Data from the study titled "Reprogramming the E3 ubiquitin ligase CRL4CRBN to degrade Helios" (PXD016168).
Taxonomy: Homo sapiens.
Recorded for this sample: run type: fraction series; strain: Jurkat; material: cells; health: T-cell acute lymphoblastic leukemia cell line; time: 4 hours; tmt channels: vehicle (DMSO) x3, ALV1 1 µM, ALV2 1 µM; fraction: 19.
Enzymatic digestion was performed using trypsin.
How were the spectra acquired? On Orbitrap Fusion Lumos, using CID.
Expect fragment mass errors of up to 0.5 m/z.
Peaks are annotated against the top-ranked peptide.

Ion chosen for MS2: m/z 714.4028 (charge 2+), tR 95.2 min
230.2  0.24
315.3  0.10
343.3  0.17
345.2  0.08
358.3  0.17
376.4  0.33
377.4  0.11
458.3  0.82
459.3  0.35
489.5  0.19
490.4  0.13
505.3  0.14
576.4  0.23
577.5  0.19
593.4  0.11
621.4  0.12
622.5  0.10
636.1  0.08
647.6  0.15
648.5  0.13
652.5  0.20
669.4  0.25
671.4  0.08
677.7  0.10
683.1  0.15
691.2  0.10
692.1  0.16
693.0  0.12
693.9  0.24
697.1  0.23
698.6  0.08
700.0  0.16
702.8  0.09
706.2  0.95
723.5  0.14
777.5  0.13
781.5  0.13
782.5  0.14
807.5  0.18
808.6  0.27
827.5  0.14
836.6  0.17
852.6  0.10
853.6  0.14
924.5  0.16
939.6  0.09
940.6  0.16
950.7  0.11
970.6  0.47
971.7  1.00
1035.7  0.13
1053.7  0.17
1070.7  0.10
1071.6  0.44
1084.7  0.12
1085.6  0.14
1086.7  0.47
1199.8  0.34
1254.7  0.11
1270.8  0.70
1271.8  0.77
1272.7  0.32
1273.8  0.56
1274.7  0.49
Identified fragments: b2 at 458.3 | y6 at 970.6 | b2 13C at 459.3 | y1 at 376.4 | y3 at 576.4 | y2 at 489.5 | y5 at 807.5 | b1 at 343.3 | y1-H2O at 358.3 | y4 at 647.6 | y7 at 1085.6 | b4 at 781.5 | b3 at 621.4 | a3 at 593.4 | y1 13C at 377.4 | b5 at 852.6 | a1 at 315.3 | b6 at 939.6
Candidate peptides:
1) (+229.16)-LDYC(+57.02)ASLK(+229.16) 99%
Modifications: a TMT 6/10/11-plex tag on the N-terminus, carbamidomethylation on C4 and a TMT 6/10/11-plex tag on K8
Chemical formula: C58[13C]8H108N12[15N]2O18S
Theoretical neutral mass: 1426.7896 Da
Intensity explained: 26%
Backbone bonds with an ion: 7 of 7
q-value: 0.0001
From protein: dTDP-D-glucose 4,6-dehydratase (TGDS, O95455)
Location: 52-59
Species: Homo sapiens
Neutral mass: 1426.791 Da
Stretches of unproven order: none